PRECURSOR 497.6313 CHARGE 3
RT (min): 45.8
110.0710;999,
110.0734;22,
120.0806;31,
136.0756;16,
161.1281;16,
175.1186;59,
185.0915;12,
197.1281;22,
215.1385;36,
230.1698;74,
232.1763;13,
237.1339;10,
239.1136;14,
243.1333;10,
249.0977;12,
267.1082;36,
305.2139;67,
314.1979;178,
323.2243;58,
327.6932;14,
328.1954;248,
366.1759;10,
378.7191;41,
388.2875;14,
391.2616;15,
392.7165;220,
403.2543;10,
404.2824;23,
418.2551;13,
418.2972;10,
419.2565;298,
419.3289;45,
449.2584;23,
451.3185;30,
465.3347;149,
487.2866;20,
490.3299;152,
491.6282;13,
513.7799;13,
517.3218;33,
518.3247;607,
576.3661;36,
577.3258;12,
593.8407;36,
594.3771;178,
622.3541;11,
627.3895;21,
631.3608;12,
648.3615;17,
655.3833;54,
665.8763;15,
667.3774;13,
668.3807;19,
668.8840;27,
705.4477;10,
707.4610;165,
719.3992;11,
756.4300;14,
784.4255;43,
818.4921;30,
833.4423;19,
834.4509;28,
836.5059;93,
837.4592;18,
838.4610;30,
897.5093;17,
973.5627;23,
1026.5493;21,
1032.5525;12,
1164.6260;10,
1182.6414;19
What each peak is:
451.3185 y1 +K(tmtpro)
594.3771 y2 +E(me)
707.4610 y3 +L
836.5059 y4 +E
973.5627 y5 +H
487.2866 y5^2+
419.2565 b1 +(tmtpro)-N
518.3247 b2 +V
655.3833 b3 +H
328.1954 b3^2+
784.4255 b4 +E
392.7165 b4^2+
897.5093 b5 +L
449.2584 b5^2+
576.3661 y2-H2O
818.4921 y4-H2O
391.2616 a1
490.3299 a2
627.3895 a3
756.4300 a4
491.6282 precursor-H2O^3+
215.1385 internal EL-CO
237.1339 internal VH
239.1136 internal HE-CO
243.1333 internal EL
249.0977 internal HE-H2O
267.1082 internal HE
366.1759 internal VHE
110.0710 immonium H
305.2139 whole tag
Leading candidate: (tmtpro)-NVHELE(me)K(tmtpro)
Confidence: good
Next best: n/a
Theoretical neutral mass: 1489.8750 Da
Precursor error: -1.9 ppm
Bond coverage: 6 of 6
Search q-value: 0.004
Order not shown by the fragments: none

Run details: Species of origin: Homo sapiens. The digesting enzyme was trypsin. Acquired on Orbitrap Exploris 480 with HCD.